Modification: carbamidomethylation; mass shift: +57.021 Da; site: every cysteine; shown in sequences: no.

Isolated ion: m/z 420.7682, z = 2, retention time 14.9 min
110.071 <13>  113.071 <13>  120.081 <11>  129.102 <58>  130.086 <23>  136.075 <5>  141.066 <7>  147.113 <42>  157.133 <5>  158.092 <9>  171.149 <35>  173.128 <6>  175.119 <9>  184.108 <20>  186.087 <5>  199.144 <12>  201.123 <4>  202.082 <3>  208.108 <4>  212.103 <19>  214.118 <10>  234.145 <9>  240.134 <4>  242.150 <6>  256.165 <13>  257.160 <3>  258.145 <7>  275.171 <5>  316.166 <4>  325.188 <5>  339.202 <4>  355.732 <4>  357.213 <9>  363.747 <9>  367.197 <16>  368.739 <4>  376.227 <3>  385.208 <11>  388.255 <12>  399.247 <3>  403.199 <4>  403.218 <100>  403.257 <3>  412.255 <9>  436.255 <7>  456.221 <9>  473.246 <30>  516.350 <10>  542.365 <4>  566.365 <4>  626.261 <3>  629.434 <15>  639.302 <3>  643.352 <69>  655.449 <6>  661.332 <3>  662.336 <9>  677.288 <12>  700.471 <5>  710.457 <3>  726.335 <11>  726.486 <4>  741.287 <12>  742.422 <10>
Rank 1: [+26.0157]-NALKLQK
ID confidence: good, 85%
Alternatives: anything else (speculative, 15%)
Mods: an acetaldehyde adduct on the N-terminus
Monoisotopic mass: 839.5229 Da
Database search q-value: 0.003
Neutral mass: 839.522 Da
Matched peaks:
| m/z | ion |
|---|---|
| 113.071 | a1 |
| 129.102 | y1-18 |
| 130.086 | y1-17 |
| 141.066 | b1 |
| 147.113 | y1 |
| 184.108 | a2 |
| 212.103 | b2 |
| 257.160 | y2-18 |
| 258.145 | y2-17 |
| 275.171 | y2 |
| 325.188 | b3 |
| 339.202 | b6-17(2+) |
| 388.255 | y3 |
| 412.255 | prec-17(2+) |
| 436.255 | b4-17 |
| 516.350 | y4 |
| 566.365 | b5 |
| 629.434 | y5 |
| 700.471 | y6 |

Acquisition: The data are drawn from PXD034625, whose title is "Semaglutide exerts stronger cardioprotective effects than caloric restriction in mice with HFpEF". Sample species: Mus musculus. Recorded for this sample: material: blood plasma. The digest was prepared with trypsin. How were the ions fragmented? By HCD.